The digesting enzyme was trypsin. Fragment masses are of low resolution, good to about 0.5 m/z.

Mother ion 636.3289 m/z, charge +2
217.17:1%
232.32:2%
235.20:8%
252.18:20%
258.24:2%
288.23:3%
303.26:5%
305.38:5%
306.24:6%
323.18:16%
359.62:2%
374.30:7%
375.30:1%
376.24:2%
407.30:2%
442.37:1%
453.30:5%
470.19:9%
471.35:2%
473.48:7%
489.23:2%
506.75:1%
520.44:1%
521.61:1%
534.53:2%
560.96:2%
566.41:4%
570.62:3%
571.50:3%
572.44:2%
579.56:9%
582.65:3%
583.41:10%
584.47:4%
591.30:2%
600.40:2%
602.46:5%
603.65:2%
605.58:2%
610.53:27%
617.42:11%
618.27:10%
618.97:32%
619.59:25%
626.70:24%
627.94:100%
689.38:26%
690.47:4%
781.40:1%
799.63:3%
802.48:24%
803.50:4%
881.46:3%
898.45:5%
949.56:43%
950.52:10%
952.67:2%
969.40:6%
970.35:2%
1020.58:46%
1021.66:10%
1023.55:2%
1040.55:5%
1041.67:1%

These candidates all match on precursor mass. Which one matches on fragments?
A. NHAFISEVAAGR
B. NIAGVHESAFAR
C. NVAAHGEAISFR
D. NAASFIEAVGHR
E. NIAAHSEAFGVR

Result: A, NHAFISEVAAGR. How many b and y ions match? 19 for A, 1 for B, 3 for C, 2 for D and 2 for E.

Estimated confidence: 0.99
What each peak is: 232.32 y2, 235.20 b2-NH3, 252.18 b2, 303.26 y3, 306.24 b3-NH3, 323.18 b3, 374.30 y4, 375.30 y4 isotope, 453.30 b4-NH3, 470.19 b4, 471.35 b4 isotope, 566.41 b5-NH3, 579.56 y11²⁺, 583.41 b5, 602.46 y6, 603.65 y6 isotope, 689.38 y7, 690.47 y7 isotope, 802.48 y8, 803.50 y8 isotope, 881.46 b8-NH3, 898.45 b8, 949.56 y9, 950.52 y9 isotope, 969.40 b9, 970.35 b9 isotope, 1020.58 y10, 1021.66 y10 isotope, 1023.55 b10-NH3, 1040.55 b10, 1041.67 b10 isotope